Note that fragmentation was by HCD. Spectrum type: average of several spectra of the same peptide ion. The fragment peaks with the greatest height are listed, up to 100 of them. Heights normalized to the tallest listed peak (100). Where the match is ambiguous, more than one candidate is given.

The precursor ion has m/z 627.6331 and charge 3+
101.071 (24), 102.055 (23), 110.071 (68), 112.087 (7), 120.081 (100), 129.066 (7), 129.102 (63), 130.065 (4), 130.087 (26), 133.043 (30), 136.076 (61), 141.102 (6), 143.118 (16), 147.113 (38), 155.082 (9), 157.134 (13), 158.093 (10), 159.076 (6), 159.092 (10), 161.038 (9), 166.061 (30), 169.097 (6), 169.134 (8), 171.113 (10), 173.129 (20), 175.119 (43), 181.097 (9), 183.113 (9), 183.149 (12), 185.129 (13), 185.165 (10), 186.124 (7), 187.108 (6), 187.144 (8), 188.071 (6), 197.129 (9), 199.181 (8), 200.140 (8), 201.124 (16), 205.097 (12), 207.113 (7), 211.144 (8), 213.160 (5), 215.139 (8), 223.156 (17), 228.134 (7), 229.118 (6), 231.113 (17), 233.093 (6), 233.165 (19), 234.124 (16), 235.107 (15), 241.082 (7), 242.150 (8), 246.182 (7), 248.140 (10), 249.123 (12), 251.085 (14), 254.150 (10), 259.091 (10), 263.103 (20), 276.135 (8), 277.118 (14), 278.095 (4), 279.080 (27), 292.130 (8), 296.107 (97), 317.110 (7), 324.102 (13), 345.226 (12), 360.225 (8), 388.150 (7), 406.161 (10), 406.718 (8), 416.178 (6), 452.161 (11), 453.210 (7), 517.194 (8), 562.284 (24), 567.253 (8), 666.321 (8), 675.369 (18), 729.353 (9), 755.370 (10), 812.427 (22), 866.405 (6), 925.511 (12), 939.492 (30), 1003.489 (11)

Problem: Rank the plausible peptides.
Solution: C[+57.0215]YQFEEVLHISDNVK (firm, 99%)

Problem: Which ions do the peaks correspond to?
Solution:
  120.081 imm. F
  296.107 a2
  110.071 imm. H
  129.102 y1-H2O
  136.076 imm. Y
  147.113 y1
  133.043 a1
  130.087 y1-NH3
  562.284 y5
  101.071 imm. Q
  102.055 imm. E
  812.427 y7
  675.369 y6
  324.102 b2
  925.511 y8
  452.161 b3
  406.161 int. FEE
  360.225 y3
  406.718 y7++
  246.182 y2
  317.110 int. SDN
  388.150 int. FEE-H2O
  453.210 int. HISD
  416.178 int. SDNV

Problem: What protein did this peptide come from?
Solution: Thiol:disulfide interchange protein DsbA (dsbA, P0AEG4), residues 52 to 66.

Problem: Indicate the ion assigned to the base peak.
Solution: The peak at m/z 120.081 is the ion imm. F, which here means the immonium ion of phenylalanine.

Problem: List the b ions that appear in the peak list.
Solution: b2 and b3.